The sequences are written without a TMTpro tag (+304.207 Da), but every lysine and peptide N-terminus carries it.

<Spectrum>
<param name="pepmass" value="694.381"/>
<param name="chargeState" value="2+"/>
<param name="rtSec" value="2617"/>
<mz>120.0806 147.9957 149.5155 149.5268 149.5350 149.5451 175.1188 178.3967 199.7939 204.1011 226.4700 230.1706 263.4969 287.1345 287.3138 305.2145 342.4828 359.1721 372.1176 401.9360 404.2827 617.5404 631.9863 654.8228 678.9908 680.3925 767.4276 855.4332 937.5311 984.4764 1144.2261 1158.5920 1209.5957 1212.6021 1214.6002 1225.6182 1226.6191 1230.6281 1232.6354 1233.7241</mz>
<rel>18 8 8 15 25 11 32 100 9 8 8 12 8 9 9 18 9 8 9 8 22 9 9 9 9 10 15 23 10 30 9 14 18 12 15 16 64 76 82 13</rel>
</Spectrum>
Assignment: VEFSIGFER [high, 99%]
Mods: only the fixed ones; Elemental formula: C58[13C]7H99N13[15N]2O18; Calculated mass: 1386.7468 Da; Intensity explained: 23%; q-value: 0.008; Protein match: Leucine--tRNA ligase, cytoplasmic (CDC60, P26637); Organism: Saccharomyces cerevisiae; Precursor neutral mass: 1386.747 Da
Assigned peaks: y1 = 175.1188; y7 = 855.4332; y8 = 984.4764; b1 = 404.2827; b3 = 680.3925; b4 = 767.4276; b6 = 937.5311; y2-NH3 = 287.1345; imm F = 120.0806; whole tag = 305.2145

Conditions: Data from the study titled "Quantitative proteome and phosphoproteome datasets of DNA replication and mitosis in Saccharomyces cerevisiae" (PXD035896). The biological source of the sample is Saccharomyces cerevisiae. Recorded for this sample: strain: W303; material: cells; genotype: wild type; medium: YEPD (yeast extract, peptone, glucose); method: TMT isobaric labelling. Digested with trypsin. Fragmented using HCD.